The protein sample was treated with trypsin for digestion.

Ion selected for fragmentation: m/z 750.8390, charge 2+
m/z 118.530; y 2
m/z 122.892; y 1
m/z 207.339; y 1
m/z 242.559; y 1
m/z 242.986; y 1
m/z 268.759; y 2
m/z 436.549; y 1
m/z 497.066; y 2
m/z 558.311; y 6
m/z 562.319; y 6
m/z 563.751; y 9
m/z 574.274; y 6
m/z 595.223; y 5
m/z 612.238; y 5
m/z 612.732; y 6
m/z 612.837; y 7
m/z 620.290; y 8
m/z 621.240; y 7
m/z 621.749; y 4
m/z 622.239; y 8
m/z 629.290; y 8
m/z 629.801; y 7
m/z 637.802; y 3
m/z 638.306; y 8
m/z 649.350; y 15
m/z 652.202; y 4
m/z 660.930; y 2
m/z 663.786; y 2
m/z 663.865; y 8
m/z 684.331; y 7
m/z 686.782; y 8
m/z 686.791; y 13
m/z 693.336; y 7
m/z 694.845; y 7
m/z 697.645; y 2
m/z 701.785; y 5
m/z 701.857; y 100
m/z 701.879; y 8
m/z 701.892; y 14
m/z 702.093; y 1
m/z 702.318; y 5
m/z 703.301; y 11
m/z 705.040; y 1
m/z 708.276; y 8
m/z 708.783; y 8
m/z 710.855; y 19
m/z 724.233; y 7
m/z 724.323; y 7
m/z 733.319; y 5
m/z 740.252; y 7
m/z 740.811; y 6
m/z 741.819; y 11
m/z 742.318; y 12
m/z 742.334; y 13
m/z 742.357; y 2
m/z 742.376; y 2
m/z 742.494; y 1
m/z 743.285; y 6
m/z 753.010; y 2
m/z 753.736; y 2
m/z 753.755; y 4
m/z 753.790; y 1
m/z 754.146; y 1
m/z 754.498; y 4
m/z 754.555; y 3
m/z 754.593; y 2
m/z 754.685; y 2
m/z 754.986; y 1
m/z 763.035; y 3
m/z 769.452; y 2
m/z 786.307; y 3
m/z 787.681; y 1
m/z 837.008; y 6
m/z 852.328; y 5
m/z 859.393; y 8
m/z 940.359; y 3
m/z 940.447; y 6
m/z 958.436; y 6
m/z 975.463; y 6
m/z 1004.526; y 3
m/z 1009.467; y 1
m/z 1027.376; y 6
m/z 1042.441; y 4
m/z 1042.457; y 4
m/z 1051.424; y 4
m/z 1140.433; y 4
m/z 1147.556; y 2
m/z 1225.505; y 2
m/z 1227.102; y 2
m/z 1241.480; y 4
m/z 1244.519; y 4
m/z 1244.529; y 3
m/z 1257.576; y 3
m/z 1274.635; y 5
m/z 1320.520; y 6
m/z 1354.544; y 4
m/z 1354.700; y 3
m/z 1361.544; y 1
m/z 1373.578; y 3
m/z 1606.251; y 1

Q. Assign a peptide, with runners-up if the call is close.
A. KQGNS(+79.97)QESSNTIK (prob. 99%)

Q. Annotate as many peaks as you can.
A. [(562.32, "y5"), (649.35, "y6"), (1244.52, "y11"), (686.79, "y12++"), (595.22, "b5"), (852.33, "b7"), (1140.43, "b10"), (1241.48, "b11"), (621.24, "b11++"), (637.80, "y12-H3PO4++"), (1042.46, "b10-H3PO4"), (612.24, "b11-H2O++"), (612.73, "b11-NH3++"), (701.86, "prec-H3PO4++"), (742.32, "prec-NH3++")]

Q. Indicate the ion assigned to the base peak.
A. The m/z 701.857 peak is prec-H3PO4++, meaning the whole peptide after loss of phosphoric acid.

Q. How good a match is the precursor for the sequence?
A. Calculated m/z: 750.8381; error: +1.2 ppm.